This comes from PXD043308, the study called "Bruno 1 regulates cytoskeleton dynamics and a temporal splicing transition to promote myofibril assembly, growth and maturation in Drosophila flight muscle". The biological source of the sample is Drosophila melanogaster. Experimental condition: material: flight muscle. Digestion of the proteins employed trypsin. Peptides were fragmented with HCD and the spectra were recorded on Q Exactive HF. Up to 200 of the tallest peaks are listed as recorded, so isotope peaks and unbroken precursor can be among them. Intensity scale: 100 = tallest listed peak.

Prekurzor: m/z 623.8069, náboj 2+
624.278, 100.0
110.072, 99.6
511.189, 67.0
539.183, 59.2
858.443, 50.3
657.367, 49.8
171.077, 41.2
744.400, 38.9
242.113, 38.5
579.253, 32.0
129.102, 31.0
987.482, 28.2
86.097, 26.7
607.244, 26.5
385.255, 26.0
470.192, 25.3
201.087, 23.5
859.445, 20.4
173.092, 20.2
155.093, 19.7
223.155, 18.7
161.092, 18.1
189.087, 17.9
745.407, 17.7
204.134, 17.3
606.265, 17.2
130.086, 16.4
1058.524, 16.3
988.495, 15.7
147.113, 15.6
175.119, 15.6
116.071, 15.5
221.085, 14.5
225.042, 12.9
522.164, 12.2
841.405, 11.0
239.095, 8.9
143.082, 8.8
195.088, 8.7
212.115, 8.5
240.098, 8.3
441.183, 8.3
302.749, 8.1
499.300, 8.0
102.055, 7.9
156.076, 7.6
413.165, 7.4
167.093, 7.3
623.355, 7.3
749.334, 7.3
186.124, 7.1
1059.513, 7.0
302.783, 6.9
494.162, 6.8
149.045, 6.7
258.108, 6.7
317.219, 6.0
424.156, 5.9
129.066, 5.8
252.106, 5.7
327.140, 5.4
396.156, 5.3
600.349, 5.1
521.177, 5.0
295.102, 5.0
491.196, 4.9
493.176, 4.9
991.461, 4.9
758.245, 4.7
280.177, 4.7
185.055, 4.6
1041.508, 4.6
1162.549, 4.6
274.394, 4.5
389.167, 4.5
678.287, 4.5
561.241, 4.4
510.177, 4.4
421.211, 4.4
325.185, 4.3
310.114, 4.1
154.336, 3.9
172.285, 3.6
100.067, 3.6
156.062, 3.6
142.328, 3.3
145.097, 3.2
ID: STAENSGTNPLR
Probability: 99%
Modified residues: none | Error: +3.5 ppm | Share of listed intensity explained: 32% | Protein match: Acyl-coenzyme A diphosphatase FITM2 (Fitm2, Q9VRJ2) | Residues: 236-247 | Protein's organism: Drosophila melanogaster | Neutral mass: 1245.599 Da | Residues whose order the peaks leave open: S1-T2, P10-L11
Annotated peaks: y1 = 175.119; y3 = 385.255; y4 = 499.300; y5 = 600.349; y6 = 657.367; y7 = 744.400; y8 = 858.443; y9 = 987.482; y10 = 1058.524; b2 = 189.087; b4 = 389.167; y8-NH3(2+) = 421.211; b2-H2O = 171.077; b3-H2O = 242.113; a2 = 161.092; internal-NPL = 325.185; immonium L/I = 86.097; immonium E = 102.055; y7 13C = 745.407; y8 13C = 859.445